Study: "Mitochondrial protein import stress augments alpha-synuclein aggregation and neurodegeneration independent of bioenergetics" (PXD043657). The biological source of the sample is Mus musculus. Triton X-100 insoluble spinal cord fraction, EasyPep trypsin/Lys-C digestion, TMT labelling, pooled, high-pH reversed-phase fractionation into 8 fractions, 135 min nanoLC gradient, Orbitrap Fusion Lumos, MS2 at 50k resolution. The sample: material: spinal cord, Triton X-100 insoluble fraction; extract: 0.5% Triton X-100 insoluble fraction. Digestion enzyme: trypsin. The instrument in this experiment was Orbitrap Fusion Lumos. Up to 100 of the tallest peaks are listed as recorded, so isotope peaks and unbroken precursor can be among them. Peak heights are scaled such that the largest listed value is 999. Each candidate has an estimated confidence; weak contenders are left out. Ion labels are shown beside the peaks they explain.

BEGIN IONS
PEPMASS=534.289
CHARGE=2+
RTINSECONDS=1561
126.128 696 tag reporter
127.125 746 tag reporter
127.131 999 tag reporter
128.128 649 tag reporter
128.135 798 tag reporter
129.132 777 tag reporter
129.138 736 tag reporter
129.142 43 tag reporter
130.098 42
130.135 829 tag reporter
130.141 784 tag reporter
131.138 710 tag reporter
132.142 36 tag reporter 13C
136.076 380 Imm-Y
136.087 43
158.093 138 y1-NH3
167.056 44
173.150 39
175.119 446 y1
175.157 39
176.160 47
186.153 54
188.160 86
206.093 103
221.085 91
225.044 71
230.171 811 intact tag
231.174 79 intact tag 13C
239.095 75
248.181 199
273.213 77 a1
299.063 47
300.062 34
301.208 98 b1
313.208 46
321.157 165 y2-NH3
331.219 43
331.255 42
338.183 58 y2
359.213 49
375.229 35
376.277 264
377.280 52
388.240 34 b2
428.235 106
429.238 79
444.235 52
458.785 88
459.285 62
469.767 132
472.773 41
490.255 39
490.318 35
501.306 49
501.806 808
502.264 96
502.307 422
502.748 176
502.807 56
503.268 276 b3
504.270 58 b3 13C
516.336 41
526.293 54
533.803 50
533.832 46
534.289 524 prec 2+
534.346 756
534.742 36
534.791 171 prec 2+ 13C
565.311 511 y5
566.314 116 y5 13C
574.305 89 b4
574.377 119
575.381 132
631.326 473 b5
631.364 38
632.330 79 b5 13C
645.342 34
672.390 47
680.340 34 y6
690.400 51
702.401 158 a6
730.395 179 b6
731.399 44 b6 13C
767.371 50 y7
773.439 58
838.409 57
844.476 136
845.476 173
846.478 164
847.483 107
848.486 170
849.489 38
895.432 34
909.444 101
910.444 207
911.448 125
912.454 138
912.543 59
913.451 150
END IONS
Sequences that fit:
- (tmt)-ASDAGVYR [0.99]
Modifications: a TMT 6/10/11-plex tag on the N-terminus
Elemental formula: C43[13C]4H75N12[15N]O15
Intensity explained: 65%
Backbone bonds with an ion: 7 of 7
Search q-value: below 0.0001
Precursor neutral mass: 1066.563 Da
Residues whose order the peaks leave open: none